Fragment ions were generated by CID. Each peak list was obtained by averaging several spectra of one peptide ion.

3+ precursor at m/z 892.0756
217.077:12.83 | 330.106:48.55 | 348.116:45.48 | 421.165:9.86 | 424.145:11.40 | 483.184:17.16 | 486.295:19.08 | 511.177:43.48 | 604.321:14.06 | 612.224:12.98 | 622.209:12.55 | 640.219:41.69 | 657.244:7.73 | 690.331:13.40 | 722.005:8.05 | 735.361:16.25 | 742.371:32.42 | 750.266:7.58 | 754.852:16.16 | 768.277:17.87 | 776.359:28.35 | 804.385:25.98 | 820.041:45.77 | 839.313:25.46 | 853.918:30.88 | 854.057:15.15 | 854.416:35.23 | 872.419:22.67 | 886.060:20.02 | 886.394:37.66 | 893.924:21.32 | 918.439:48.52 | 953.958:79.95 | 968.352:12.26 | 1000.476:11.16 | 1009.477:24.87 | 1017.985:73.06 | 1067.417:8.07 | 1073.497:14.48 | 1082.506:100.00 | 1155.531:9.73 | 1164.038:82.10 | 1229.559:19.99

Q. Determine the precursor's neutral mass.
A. That works out to 2673.205 Da: (m/z − 1.00728) × 3.

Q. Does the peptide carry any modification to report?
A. None.

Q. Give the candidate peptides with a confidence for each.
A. DTMYEQAEVVEHELQHMTEQVK - 0.99

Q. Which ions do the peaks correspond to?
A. y18++ 1082.506 | y19++ 1164.038 | y16++ 953.958 | y17++ 1017.985 | b3-H2O+ 330.106 | y15++ 918.439 | y20+++ 820.041 | b3+ 348.116 | b4+ 511.177 | b5+ 640.219 | precursor-NH3+++ 886.394 | y14++ isotope 854.416 | y14++ 853.918 | y19+++ 776.359 | y13++ 804.385 | b7+ 839.313 | y17-NH3++ 1009.477 | y7+ 872.419 | precursor-H2O+++ 886.060 | y20++ 1229.559 | b6+ 768.277 | a4+ 483.184 | y6+ 735.361 | y12++ 754.852 | y18-H2O++ 1073.497 | y5+ 604.321 | y11++ 690.331 | a5+ 612.224 | b2+ 217.077 | b5-H2O+ 622.209 | b8+ 968.352 | internal-MYE 424.145 | y8+ 1000.476 | internal-YEQ 421.165 | y19-NH3++ 1155.531 | b9+ 1067.417 | b6-H2O+ 750.266